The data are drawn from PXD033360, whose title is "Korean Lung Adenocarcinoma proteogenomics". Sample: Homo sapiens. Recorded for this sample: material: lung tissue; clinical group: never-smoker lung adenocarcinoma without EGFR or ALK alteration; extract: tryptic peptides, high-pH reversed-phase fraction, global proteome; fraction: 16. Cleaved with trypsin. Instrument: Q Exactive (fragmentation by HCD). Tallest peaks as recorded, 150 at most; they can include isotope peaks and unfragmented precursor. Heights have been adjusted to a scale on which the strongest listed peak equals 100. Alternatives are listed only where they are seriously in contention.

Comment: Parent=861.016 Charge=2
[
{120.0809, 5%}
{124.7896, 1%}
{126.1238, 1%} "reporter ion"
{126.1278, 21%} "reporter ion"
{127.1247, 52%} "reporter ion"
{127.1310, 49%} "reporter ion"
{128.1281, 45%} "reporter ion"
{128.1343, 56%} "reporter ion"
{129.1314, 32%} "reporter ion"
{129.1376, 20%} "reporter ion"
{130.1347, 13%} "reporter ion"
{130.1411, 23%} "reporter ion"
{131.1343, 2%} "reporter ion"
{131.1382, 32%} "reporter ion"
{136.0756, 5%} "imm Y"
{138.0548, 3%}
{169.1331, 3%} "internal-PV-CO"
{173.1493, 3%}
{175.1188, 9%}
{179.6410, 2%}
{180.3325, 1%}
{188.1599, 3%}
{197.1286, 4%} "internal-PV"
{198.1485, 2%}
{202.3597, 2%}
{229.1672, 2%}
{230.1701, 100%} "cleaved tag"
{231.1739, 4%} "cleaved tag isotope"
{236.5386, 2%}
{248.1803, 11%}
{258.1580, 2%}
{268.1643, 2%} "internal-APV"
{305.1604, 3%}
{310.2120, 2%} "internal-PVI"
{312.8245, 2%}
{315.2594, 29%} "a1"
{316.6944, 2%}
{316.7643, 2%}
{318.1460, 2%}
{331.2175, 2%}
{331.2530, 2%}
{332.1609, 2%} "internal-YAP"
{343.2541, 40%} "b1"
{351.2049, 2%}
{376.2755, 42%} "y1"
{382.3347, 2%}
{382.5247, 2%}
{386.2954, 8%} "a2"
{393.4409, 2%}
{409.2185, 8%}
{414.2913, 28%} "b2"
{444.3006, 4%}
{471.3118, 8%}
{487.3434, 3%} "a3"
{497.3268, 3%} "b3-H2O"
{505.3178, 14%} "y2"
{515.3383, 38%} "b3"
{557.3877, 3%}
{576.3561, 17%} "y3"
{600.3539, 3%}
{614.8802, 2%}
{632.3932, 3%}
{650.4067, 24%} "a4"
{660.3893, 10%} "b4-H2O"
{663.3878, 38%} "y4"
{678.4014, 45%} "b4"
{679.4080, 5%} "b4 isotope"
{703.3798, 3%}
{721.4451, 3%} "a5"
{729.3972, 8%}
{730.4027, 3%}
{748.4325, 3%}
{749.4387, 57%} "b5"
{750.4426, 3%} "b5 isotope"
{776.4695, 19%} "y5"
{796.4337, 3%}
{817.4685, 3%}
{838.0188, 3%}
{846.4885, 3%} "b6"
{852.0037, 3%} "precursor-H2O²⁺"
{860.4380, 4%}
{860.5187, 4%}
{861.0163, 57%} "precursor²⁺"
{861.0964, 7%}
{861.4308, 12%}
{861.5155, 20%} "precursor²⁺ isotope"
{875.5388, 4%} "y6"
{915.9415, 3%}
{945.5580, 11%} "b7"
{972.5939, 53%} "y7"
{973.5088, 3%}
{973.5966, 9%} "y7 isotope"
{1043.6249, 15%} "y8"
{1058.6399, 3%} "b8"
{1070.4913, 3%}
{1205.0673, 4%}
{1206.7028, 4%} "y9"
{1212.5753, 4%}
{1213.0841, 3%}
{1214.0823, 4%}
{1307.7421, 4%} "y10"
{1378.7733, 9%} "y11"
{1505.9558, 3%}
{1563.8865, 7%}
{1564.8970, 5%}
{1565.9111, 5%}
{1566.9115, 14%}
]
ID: (+229.16)-LATYAPVISAEK(+229.16) (prob. 99%)
Mods: a TMT 6/10/11-plex tag on the N-terminus and a TMT 6/10/11-plex tag on K12
Formula: C74[13C]8H135N15[15N]2O22
Calculated monoisotopic mass: 1720.0177 Da
Intensity explained: 84%
Measured neutral mass: 1720.017 Da